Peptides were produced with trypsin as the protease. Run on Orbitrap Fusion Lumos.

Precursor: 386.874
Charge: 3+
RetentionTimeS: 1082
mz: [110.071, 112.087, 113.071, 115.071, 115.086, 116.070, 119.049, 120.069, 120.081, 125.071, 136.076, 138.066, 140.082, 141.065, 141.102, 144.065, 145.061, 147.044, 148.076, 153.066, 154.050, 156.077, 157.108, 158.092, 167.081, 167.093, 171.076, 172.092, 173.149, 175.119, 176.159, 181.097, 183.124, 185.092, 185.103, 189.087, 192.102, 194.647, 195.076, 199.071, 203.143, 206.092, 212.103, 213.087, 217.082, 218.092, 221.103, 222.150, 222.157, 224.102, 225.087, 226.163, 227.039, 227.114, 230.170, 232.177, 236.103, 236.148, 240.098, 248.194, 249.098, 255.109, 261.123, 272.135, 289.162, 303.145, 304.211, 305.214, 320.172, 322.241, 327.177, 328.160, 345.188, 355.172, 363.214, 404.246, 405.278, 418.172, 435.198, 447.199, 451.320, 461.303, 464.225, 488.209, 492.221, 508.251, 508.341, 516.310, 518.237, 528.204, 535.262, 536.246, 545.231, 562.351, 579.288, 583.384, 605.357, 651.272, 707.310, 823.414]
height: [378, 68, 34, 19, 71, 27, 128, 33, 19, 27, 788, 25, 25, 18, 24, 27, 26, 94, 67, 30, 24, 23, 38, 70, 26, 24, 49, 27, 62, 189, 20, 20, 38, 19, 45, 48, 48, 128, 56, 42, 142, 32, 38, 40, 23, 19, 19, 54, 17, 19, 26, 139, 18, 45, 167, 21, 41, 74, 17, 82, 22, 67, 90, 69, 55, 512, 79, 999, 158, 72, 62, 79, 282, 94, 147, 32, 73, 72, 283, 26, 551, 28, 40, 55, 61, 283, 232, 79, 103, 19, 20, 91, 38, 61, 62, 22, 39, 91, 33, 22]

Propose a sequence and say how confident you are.
YRDTDGK[+304.2071] (95%)

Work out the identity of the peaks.
305.214 [cleaved tag]; 136.076 [imm Y]; 451.320 [y1+]; 303.145 [b2-NH3+]; 435.198 [b3+]; 508.251 [a4+]; 508.341 [y2+]; 320.172 [b2+]; 226.163 [y1++]; 518.237 [b4-H2O+]; 536.246 [b4+]; 651.272 [b5+]; 418.172 [b3-NH3+]; 112.087 [imm R-NH3]; 488.209 [internal RDTD]; 605.357 [y3-H2O+]

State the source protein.
6-phosphogluconate dehydrogenase, decarboxylating (Pgd, Q9DCD0), residues 242 to 248.

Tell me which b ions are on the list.
b2, b3, b4 and b5.

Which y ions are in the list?
y1 and y2.

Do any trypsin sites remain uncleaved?
Yes; the enzyme missed 1, after R2.